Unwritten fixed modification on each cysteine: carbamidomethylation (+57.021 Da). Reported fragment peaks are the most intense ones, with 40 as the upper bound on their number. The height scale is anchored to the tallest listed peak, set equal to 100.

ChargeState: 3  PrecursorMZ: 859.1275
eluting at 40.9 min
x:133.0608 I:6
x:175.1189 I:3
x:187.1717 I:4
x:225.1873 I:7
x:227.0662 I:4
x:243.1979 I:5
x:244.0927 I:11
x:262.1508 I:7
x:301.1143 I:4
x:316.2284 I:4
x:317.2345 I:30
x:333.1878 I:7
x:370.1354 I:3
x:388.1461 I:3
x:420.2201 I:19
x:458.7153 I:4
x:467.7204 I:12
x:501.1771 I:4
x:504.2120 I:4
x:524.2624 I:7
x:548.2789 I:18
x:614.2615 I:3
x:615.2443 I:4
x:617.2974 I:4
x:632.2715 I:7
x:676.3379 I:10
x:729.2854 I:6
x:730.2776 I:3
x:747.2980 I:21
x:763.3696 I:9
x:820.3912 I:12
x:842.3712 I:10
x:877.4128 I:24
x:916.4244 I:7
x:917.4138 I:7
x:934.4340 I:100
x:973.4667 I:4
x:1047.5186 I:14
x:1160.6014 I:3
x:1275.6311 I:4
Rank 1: M(ox)ARTAICNLILGNPPSKVYGNIR at M+1
Confidence: 60%
Neutral mass: 2574.361 Da (M+1 peak)
Peak annotations:
x:133.0608 I:6 id:?
x:175.1189 I:3 id:y1
x:187.1717 I:4 id:?
x:225.1873 I:7 id:?
x:227.0662 I:4 id:?
x:243.1979 I:5 id:?
x:244.0927 I:11 id:?
x:262.1508 I:7 id:?
x:301.1143 I:4 id:?
x:316.2284 I:4 id:?
x:317.2345 I:30 id:?
x:333.1878 I:7 id:?
x:370.1354 I:3 id:?
x:388.1461 I:3 id:?
x:420.2201 I:19 id:?
x:458.7153 I:4 id:b8-H2O 2+
x:467.7204 I:12 id:b8 2+
x:501.1771 I:4 id:?
x:504.2120 I:4 id:?
x:524.2624 I:7 id:b9 2+
x:548.2789 I:18 id:?
x:614.2615 I:3 id:?
x:615.2443 I:4 id:?
x:617.2974 I:4 id:?
x:632.2715 I:7 id:?
x:676.3379 I:10 id:?
x:729.2854 I:6 id:?
x:730.2776 I:3 id:?
x:747.2980 I:21 id:?
x:763.3696 I:9 id:?
x:820.3912 I:12 id:b7
x:842.3712 I:10 id:?
x:877.4128 I:24 id:?
x:916.4244 I:7 id:b8-H2O
x:917.4138 I:7 id:b8-NH3
x:934.4340 I:100 id:b8
x:973.4667 I:4 id:?
x:1047.5186 I:14 id:b9
x:1160.6014 I:3 id:b10
x:1275.6311 I:4 id:?

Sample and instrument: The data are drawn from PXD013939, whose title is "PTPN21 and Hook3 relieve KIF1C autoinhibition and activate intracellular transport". The sample comes from Homo sapiens. Purified KIF1C-GFP (with or without PTPN21-FERM) crosslinked with BS3 or EDC/sulfo-NHS, quenched, reduced, alkylated, trypsin digested, C18 stage-tip desalted; nano LC-MS/MS on Orbitrap Fusion, HCD, top speed mode. The sample: material: purified recombinant KIF1C-GFP; treatment: none (KIF1C alone); salt: 500 mM NaCl. Digestion enzyme: trypsin. The instrument used was Orbitrap Fusion.